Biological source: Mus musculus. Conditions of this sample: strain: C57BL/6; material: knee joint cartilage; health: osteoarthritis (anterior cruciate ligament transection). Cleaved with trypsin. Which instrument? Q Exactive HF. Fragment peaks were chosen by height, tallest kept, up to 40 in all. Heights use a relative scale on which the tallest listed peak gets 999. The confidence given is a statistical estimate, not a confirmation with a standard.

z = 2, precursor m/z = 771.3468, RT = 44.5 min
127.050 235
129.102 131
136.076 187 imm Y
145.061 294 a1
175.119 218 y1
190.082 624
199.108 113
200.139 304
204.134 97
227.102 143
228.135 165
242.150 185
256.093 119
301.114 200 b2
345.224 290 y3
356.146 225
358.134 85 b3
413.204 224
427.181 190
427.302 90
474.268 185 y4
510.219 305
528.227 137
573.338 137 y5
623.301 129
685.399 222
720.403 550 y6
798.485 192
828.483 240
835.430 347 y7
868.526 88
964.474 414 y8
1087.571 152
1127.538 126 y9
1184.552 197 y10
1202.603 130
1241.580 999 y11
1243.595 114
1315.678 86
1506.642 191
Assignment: [+57.0215]-DQGGYEDFVEGLR
Estimated confidence: more likely than not
Measured neutral mass: 1540.679 Da